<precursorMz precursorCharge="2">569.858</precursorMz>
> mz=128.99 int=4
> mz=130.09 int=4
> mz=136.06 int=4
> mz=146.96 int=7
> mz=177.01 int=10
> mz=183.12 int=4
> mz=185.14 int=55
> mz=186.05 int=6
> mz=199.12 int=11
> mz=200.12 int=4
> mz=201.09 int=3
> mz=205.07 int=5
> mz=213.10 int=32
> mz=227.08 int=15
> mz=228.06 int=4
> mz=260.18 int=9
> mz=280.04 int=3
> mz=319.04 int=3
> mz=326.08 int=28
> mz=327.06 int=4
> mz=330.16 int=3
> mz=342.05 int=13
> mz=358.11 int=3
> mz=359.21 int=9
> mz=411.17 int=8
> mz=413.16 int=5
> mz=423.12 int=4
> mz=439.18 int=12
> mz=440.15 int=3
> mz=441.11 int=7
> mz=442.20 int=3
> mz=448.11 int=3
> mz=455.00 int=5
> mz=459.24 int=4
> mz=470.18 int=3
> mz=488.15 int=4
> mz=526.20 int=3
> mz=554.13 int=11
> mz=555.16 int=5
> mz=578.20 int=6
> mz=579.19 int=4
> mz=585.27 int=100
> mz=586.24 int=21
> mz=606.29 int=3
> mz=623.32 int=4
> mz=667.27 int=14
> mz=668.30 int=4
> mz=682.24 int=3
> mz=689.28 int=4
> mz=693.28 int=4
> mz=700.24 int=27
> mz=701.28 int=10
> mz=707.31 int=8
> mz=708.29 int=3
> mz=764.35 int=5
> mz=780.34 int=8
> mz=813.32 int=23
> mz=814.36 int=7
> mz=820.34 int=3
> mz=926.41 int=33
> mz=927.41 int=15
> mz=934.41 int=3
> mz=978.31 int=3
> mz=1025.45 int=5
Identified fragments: y1 146.96, y2 260.18, y3 359.21, y4 488.15, y5 585.27, y6 700.24, y7 813.32, y8 926.41, y9 1025.45, b2 213.10, b3 326.08, b4 439.18, b5 554.13, b7 780.34, y1-18 128.99, y4-18 470.18, y6-18 682.24, a2 185.14, a4 411.17, a5 526.20, a6 623.32, b4 iso1 440.15, b5 iso1 555.16, y5 iso1 586.24, y6 iso1 701.28, y7 iso1 814.36, y8 iso1 927.41
Best candidate: LVLIDPEVLK (prob. 99%)
Explained intensity: 70%; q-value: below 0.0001; Protein: 3-dehydroquinate synthase (aroB, Q10V03); Neutral mass: 1137.701 Da

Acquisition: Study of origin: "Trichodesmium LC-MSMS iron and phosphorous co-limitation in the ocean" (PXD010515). The material is from Trichodesmium erythraeum IMS101. Sample details: strain: IMS101. Protease: trypsin. Instrument used: Orbitrap Fusion. Fragment masses are of low resolution, good to about 0.5 m/z.